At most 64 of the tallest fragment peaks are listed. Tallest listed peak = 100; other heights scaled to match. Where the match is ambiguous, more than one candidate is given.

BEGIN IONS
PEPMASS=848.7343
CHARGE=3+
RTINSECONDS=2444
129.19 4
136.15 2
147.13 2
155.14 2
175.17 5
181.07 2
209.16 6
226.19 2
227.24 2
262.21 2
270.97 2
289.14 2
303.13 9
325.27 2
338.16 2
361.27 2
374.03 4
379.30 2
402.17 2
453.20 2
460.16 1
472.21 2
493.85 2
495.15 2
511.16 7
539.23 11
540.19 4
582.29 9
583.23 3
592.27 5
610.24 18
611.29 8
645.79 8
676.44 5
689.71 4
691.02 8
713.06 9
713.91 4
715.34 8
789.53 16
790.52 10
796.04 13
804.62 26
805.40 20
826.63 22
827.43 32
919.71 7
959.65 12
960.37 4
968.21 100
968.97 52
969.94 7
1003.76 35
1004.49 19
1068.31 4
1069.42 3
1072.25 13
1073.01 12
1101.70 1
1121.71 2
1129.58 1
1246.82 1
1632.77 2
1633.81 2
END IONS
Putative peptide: SGSGLHAPPLGMTNRPNMYMEQR (strong)
PTMs: none
Molecular formula: C106H170N34O33S3
Mass error: -0.8 ppm
Share of listed intensity explained: 48%
Backbone bonds with an ion: 9 of 22
Order taken from the database: S1-G4, L10-R15, P16-E21
Assignments: {"968.21": "y_16++", "1003.76": "y_17++", "804.62": "b_9", "610.24": "b_7", "1072.25": "y_18++", "539.23": "b_6", "303.13": "y_2", "582.29": "a_7", "645.79": "y_16+++", "715.34": "y_18+++", "611.29": "b_7 M+1", "919.71": "y_15++", "511.16": "a_6", "175.17": "y_1", "592.27": "b_7-H2O", "540.19": "b_6 M+1", "1068.31": "y_8", "1069.42": "y_8 M+1", "289.14": "b_4", "136.15": "imm(Y)", "402.17": "b_5"}

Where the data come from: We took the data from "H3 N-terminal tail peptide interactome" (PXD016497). Biological source: Xenopus laevis. Sample details: material: egg extract; extract: biotinylated H3.3 N-terminal tail peptide pull-down, streptavidin beads. The peptides result from digestion with trypsin. MS/MS on Orbitrap Fusion, fragmentation by HCD. Fragment tolerance: 0.5 m/z.